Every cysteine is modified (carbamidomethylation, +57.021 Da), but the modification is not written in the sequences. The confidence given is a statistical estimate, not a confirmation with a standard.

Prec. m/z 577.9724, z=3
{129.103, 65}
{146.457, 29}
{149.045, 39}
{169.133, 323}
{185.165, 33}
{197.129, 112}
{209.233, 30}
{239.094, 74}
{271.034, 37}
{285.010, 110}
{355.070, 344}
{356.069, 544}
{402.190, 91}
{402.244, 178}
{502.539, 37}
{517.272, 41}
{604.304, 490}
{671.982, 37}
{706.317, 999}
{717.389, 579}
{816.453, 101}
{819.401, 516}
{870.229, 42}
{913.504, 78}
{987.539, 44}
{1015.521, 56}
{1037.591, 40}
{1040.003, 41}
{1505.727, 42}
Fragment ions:
  402.244 y4+
  517.272 y5+
  604.304 y6+
  717.389 y7+
  816.453 y8+
  913.504 y9+
  706.317 b6+
  819.401 b7+
  1015.521 b9+
  169.133 internal PV-CO
  197.129 internal PV
First choice: AAREYDIPVISDGGIR (high)
PTMs: none
Molecular formula: C75H122N22O25
Mass error: +0.1 ppm
Explained intensity: 67%
Cleavages seen: 7 of 15
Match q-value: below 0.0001
From protein: Inosine-5'-monophosphate dehydrogenase (guaB, A0A060HU17)
Position in protein: 323-338
Protein's organism: Nitrososphaera viennensis
Neutral mass: 1730.895 Da

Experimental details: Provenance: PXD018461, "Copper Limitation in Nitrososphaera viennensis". The sample comes from Nitrososphaera viennensis EN76. Sample details: strain: EN76; material: cells; treatment: copper limitation (TETA chelator); time: 13 days; extract: TRIzol protein extract. The proteins underwent trypsin digestion. What were the spectra measured on? Q Exactive Plus. Processing: isotope clusters collapsed and converted to charge 1; other peaks left as measured.